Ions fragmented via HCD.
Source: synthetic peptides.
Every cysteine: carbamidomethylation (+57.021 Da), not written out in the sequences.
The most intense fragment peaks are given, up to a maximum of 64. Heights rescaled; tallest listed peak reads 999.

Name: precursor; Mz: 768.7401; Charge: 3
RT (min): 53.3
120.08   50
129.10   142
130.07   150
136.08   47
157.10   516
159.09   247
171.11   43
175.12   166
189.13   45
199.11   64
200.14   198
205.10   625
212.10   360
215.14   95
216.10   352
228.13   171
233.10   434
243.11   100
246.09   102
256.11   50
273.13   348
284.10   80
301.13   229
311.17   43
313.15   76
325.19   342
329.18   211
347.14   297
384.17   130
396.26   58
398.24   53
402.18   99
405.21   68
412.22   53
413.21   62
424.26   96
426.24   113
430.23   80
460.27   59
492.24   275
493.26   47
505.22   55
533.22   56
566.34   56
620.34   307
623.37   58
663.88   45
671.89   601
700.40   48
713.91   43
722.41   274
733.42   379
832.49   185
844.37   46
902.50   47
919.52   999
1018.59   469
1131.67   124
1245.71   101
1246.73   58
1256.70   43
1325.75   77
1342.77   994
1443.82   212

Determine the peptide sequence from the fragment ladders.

The precursor at m/z 768.7401, charge 3+, has a neutral mass of 2303.198 Da.

We read the y series from the C-terminus, starting from water plus a proton (19.018):
y1 175.12: +156.10 = R
y3 405.21: +230.09 = perhaps E + T, or M + V (order unknown)
y4 492.24: +87.03 = S
y5 620.34: +128.10 = K
y6 733.42: +113.08 = L/I
y7 832.49: +99.07 = V
y8 919.52: +87.03 = S
y9 1018.59: +99.07 = V
y10 1131.67: +113.08 = L/I
y11 1245.71: +114.04 = N
y12 1342.77: +97.06 = P
y13 1443.82: +101.05 = T
Last y -> MH+ (whole peptide): 860.39 = a gap, not read here

Beginning at a proton (1.007), read the b ions from the N-terminus:
b2 233.10: +232.09 = perhaps M + T (order unknown)
b3 347.14: +114.04 = N
b4 533.22: +186.08 = W

Joining the ladders at b 533.22 and y 1443.82: 328.17 = a gap, not read here

That gives [232.09]NW[328.17]TPNLVSVLKS[230.09]R; these steps do not settle the rest. L stands for leucine or isoleucine, which have the same mass.

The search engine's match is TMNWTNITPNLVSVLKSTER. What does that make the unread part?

TM accounts for the 232.09 gap (calc. 232.088).
TNI accounts for the 328.17 gap (calc. 328.175).
TE accounts for the 230.09 gap (calc. 230.090).
Whole peptide: calculated 2303.194 Da, measured 2303.198.

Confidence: almost certain
Annotated peaks: y8 = 919.52, y12 = 1342.77, a2 = 205.10, y12++ = 671.89, y9 = 1018.59, b2 = 233.10, y6 = 733.42, PN internal = 212.10, TN internal = 216.10, NW-CO internal = 273.13, PNL internal = 325.19, y5 = 620.34, b3 = 347.14, y4 = 492.24, y13++ = 722.41, immonium W = 159.09, NW internal = 301.13, y13 = 1443.82, TNI internal = 329.18, NI-CO internal = 200.14, y7 = 832.49, NI internal = 228.13, y1 = 175.12, NWT-H2O internal = 384.17, y10 = 1131.67, NITP internal = 426.24, MN internal = 246.09, y11 = 1245.71, NWT internal = 402.18, PNLV internal = 424.26, IT internal = 215.14, TNIT internal = 430.23, y12-NH3 = 1325.75, TPN internal = 313.15, y3 = 405.21, TP internal = 199.11, y8++ = 460.27, y11++ = 623.37, b4 = 533.22, y10++ = 566.34, y8-NH3 = 902.50, b7-NH3 = 844.37, y13-NH3++ = 713.91, TNI-H2O internal = 311.17, TP-CO internal = 171.11